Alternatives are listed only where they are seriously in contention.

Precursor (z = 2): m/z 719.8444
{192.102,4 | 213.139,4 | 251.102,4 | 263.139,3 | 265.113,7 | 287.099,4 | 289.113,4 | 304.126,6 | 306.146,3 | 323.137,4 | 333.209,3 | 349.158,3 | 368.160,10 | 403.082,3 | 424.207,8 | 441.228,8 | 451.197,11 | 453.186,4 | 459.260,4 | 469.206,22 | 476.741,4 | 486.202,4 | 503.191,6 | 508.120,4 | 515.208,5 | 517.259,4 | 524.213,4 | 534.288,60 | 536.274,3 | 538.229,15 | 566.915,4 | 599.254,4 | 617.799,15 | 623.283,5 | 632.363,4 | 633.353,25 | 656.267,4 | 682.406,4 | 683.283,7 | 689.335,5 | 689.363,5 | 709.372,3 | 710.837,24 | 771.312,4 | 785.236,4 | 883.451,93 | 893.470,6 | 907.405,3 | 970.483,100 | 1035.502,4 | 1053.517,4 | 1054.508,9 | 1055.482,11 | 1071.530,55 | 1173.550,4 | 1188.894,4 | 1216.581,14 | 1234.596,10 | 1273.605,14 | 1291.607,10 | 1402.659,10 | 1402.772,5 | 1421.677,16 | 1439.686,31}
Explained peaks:
ion	m/z
y9	970.483
y8	883.451
y5	534.288
y10	1071.530
y6	633.353
prec-H2O++	710.837
b4	469.206
y11++	617.799
b5-H2O	538.229
y12-H2O	1273.605
y11-H2O	1216.581
b4-H2O	451.197
y12	1291.607
b3	368.160
y11	1234.596
y10-NH3	1054.508
y9-H2O++	476.741
y5-NH3	517.259
internal SY	251.102
y10-H2O	1053.517
internal SNS	289.113
y3	333.209
y10++	536.274
Putative peptide: FGYTSYSVSNSVK
Probability correct: 99%
Calculated monoisotopic mass: 1437.6776 Da | Precursor mass error: -2.3 ppm | Bond coverage: 8 of 12 | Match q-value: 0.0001 | Protein's organism: Mus musculus | Measured neutral mass: 1437.674 Da | Order taken from the database: Y6-S7, S9-N10, S11-K13

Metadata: Sampled organism(s): Mus musculus. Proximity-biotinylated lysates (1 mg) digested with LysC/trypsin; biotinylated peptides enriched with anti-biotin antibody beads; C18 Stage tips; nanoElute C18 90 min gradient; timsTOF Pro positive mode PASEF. The proteins underwent trypsin digestion. Mass spectrometer: timsTOF Pro. Note that fragments of known charge are reported as if singly charged.